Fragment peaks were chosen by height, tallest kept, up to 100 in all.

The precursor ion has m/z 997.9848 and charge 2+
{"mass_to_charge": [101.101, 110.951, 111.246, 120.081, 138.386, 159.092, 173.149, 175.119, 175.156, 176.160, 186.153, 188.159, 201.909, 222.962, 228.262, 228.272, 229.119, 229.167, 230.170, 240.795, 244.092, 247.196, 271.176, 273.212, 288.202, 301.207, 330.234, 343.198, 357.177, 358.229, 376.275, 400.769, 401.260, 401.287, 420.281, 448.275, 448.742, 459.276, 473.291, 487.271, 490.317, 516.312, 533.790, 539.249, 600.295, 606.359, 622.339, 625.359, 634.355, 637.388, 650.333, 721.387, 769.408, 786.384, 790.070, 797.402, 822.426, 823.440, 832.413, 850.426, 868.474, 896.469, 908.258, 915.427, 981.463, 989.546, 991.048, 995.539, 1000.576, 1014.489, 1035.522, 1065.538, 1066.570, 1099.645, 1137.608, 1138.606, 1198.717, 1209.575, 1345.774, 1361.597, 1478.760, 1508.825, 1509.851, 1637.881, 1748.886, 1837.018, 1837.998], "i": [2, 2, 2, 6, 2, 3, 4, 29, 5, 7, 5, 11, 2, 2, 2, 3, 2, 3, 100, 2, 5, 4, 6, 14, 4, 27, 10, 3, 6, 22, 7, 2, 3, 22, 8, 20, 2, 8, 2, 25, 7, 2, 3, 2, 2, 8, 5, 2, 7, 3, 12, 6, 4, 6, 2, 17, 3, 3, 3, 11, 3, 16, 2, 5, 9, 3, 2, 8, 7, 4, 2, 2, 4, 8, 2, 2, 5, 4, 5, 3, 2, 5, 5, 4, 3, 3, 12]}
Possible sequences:
1. [+229.1629]-AFWSEMVEC[+45.9877]FNK[+229.1629] | high
Modified residues: a TMT 6/10/11-plex tag on the N-terminus, methylthio (MMTS) blocking on C9 and a TMT 6/10/11-plex tag on K12
Chemical formula: C85[13C]8H137N17[15N]2O23S3
Theoretical neutral mass: 1993.9506 Da
Matched intensity: 42%
Backbone bonds with an ion: 11 of 11
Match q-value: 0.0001
From protein: Heteroous nuclear ribonucleoprotein L (HNRNPL, G1U3I5)
Protein's organism: Oryctolagus cuniculus
Measured neutral mass: 1993.955 Da
Matched peaks: {"230.170": "cleaved tag", "301.207": "b1", "448.275": "b2", "273.212": "a1", "850.426": "b5", "981.463": "b6", "606.359": "a3", "420.281": "a2", "634.355": "b3", "376.275": "y1", "490.317": "y2", "721.387": "b4", "120.081": "imm F", "786.384": "y4", "915.427": "y5", "1209.575": "b8", "1014.489": "y6", "159.092": "imm W", "637.388": "y3", "1361.597": "y9", "832.413": "b5-H2O", "473.291": "y2-NH3"}
Further peaks fit a co-eluting peptide: [+229.1629]-QEYFVVAATLQDIIR (2+, m/z 998.06): y1 175.119, y2 288.202, y3 401.287, b2 487.271, y4 516.312, b3 650.333, b4 797.402, b5 896.469, b6 995.539, y9 1000.576, b7 1066.570, y10 1099.645, b8 1137.608, y11 1198.717, y12 1345.774, y14 1637.881

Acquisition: Taxonomy: Oryctolagus cuniculus. Conditions of this sample: strain: New Zealand White; material: left ventricular myocardium; tmt channels: daunorubicin-treated and saline control, 3 animals each. The protease used was trypsin. MS/MS on Q Exactive, fragmentation by HCD.